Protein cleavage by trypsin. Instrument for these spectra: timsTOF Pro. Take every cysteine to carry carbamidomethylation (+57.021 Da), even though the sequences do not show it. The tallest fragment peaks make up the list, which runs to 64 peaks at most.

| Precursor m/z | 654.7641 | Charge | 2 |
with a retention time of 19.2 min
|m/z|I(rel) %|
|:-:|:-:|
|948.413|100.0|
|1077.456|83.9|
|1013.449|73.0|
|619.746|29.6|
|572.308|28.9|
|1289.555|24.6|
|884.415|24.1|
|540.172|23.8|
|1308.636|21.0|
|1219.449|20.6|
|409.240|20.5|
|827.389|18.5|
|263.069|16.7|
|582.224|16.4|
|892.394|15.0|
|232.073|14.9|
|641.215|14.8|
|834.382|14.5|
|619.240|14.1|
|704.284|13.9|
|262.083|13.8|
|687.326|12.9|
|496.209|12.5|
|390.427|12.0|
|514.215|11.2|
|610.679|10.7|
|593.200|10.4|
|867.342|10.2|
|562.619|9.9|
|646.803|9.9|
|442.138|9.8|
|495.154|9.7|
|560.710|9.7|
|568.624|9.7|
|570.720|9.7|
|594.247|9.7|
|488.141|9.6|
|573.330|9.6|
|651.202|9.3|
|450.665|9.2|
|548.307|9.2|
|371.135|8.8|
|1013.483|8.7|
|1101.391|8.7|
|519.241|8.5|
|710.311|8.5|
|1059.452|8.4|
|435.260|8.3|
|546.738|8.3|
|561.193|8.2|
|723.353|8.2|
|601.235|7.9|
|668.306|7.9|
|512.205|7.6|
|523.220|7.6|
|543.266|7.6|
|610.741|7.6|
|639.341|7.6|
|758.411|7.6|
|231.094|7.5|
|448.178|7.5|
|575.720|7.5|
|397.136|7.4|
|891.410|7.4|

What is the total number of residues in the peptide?
It contains 11 residues.

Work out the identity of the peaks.
409.240 is y3, 572.308 is y4, 687.326 is y5, 834.382 is y6, 948.413 is y8, 1077.456 is y9, 619.240 is y10 2+, 232.073 is b2, 827.389 is y7-CH4SO, 884.415 is y8-CH4SO, 1013.449 is y9-CH4SO, 1059.452 is y9-H2O, 1219.449 is y10-H2O, 610.741 is y10-NH3 2+, 262.083 is int GGM[Oxidation]

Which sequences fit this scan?
ACEGGM[Oxidation]DYVYK
Estimated probability: 99%

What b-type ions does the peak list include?
b2.

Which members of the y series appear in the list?
y3, y4, y5, y6, y8, y9 and y10.